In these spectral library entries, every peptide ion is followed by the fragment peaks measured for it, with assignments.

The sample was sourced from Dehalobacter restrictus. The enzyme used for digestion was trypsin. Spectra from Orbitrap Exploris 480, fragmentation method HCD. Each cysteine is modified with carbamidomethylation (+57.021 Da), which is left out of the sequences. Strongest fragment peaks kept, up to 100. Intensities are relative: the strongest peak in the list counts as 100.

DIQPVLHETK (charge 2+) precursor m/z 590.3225
110.071	71	imm H
120.081	9	?
127.087	10	?
129.102	28	y(1)-H2O
130.086	19	y(1)-NH3
136.076	24	?
141.102	5	?
143.118	8	?
147.113	28	y(1)
155.082	53	?
157.134	10	?
175.119	18	?
184.108	7	?
186.124	6	?
197.129	7	?
198.124	8	?
201.124	85	a(2)
212.103	36	?
226.119	100	?
229.119	20	b(2)
235.120	10	?
242.151	7	?
246.144	5	?
248.161	7	y(2)
251.151	9	?
258.099	5	?
258.144	6	?
267.114	10	?
275.126	22	?
283.177	10	?
297.156	9	?
311.172	22	?
311.208	38	?
313.188	5	?
322.187	12	?
331.150	6	?
339.203	23	internal-IQP
349.162	7	?
357.178	5	b(3)
360.199	21	?
382.208	10	?
382.243	13	?
388.209	13	?
392.216	5	?
399.225	12	?
410.240	32	?
420.235	6	?
431.252	14	?
447.274	6	internal-PVLH
448.229	5	?
456.245	8	?
459.247	26	?
466.726	6	?
467.262	12	y(8)-H2O 2+
467.757	17	y(8)-NH3 2+
475.227	14	?
483.791	28	?
490.775	12	?
497.765	5	?
501.255	5	?
504.772	68	?
514.230	7	?
514.261	13	y(4)
519.266	14	?
523.325	11	?
531.798	5	?
540.309	34	?
554.308	11	?
557.289	5	?
558.302	7	?
561.349	5	?
572.333	10	?
573.228	5	?
576.314	18	internal-PVLHE
585.289	5	?
627.346	14	y(5)
628.339	5	?
632.390	5	?
643.366	8	?
656.326	10	?
660.383	28	?
670.335	13	?
672.397	5	?
700.389	14	?
726.414	7	y(6)
741.417	14	?
752.379	5	?
769.406	18	?
783.427	6	?
797.442	34	?
823.467	73	y(7)
840.449	14	?
854.472	5	?
883.494	5	?
911.485	8	?
934.501	15	y(8)-NH3
953.529	7	?
982.558	7	?
1010.558	6	?
1081.588	10	?
Estimated probability: 99%